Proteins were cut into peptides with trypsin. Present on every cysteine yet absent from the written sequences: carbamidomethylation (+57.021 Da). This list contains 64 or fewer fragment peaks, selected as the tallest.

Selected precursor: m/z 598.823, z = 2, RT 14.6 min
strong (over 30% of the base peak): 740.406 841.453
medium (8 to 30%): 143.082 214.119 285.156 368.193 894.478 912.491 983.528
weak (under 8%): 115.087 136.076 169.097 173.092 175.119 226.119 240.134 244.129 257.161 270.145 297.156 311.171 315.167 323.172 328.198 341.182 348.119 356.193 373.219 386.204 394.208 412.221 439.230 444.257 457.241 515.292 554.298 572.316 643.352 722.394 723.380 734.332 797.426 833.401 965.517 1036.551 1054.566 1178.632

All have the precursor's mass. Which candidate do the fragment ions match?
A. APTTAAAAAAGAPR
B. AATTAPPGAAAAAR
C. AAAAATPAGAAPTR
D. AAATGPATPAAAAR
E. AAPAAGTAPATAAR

C; AAAAATPAGAAPTR. Count of matched b and y ions: 4 for A, 4 for B, 17 for C, 6 for D and 6 for E.

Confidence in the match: firm, 99%
Assigned peaks: 175.119 y1, 373.219 y3, 444.257 y4, 515.292 y5, 572.316 y6, 643.352 y7, 740.406 y8, 841.453 y9, 912.491 y10, 983.528 y11, 1054.566 y12, 143.082 b2, 214.119 b3, 285.156 b4, 356.193 b5, 457.241 b6, 554.298 b7, 722.394 y8-H2O, 723.380 y8-NH3, 412.221 y9-H2O++, 894.478 y10-H2O, 965.517 y11-H2O, 1036.551 y12-H2O, 439.230 b6-H2O, 115.087 a2, 257.161 a4, 328.198 a5, 169.097 internal-PA, 173.092 internal-AT, 226.119 internal-PAG, 240.134 internal-AAP, 244.129 internal-AAT, 270.145 internal-ATP, 297.156 internal-PAGA, 315.167 internal-AAAT, 341.182 internal-AATP, 368.193 internal-PAGAA